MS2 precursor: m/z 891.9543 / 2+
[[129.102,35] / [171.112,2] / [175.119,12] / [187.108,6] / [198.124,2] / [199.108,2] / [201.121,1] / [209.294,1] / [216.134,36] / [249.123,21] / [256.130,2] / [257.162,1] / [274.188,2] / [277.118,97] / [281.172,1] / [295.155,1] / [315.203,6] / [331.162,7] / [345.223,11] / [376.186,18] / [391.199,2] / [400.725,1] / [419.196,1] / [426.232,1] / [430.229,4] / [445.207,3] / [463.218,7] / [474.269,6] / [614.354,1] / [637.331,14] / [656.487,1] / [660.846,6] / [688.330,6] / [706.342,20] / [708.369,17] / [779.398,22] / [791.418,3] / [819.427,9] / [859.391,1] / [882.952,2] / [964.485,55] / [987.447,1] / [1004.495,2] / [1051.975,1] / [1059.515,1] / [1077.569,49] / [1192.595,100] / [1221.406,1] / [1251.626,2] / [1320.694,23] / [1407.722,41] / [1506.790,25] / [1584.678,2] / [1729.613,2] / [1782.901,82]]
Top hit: FEVSKDLANAAYEAVR
Confidence in the match: 0.99
Lower-ranked matches: -
Modifications: none
Elemental formula: C79H123N21O26
Precursor mass error: -0.4 ppm
Explained intensity: 92%
Protein's organism: Nitrososphaera viennensis
What each peak is: int(AV) (171.112) | y1+ (175.119) | int(VS) (187.108) | int(SK-H2O) (198.124) | int(SK) (216.134) | a2+ (249.123) | y2-NH3+ (257.162) | y2+ (274.188) | b2+ (277.118) | int(VSK) (315.203) | int(SKD) (331.162) | y3+ (345.223) | b3+ (376.186) | int(VSKD) (430.229) | b4-H2O+ (445.207) | b4+ (463.218) | y4+ (474.269) | y5+ (637.331) | y12++ (660.846) | b6-H2O+ (688.330) | b6+ (706.342) | y6+ (708.369) | y7+ (779.398) | b7+ (819.427) | precursor-H2O++ (882.952) | y9+ (964.485) | b9+ (1004.495) | y10+ (1077.569) | y11+ (1192.595) | y12+ (1320.694) | y13+ (1407.722) | y14+ (1506.790) | precursor+ (1782.901)

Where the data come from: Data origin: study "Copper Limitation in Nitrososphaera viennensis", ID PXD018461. The biological source of the sample is Nitrososphaera viennensis EN76. Digestion was done with trypsin. For these measurements the instrument was Q Exactive Plus. Note that fragments of known charge are reported as if singly charged.